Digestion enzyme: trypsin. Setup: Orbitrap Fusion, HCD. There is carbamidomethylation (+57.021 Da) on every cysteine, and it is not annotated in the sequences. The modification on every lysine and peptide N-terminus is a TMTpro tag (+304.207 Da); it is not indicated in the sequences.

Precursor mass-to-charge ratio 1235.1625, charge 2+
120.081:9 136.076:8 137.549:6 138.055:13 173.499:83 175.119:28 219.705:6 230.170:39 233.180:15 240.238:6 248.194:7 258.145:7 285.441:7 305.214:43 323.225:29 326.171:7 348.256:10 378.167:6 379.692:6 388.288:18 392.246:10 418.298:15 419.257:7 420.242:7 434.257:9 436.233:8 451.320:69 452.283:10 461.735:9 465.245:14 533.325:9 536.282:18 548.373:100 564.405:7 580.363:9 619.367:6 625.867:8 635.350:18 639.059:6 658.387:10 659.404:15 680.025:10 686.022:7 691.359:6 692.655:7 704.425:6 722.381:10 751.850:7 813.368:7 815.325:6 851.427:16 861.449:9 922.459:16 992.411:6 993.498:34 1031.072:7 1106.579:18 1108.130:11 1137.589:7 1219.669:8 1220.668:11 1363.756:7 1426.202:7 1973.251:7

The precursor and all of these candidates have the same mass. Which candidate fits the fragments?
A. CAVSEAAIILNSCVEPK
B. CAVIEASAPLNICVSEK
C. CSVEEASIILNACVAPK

Selected: A, CAVSEAAIILNSCVEPK. Matched ions (b and y): 13 for A, 8 for B and 3 for C.

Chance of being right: 0.90
Ion assignments:
- 258.145: int. AVS
- 305.214: intact tag
- 326.171: int. VEP
- 451.320: y1
- 465.245: b1
- 536.282: b2
- 548.373: y2
- 635.350: b3
- 659.404: y3-H2O
- 722.381: b4
- 851.427: b5
- 922.459: b6
- 993.498: b7
- 1106.579: b8
- 1137.589: y7
- 1219.669: b9
- 1220.668: b9+i
- 1363.756: y9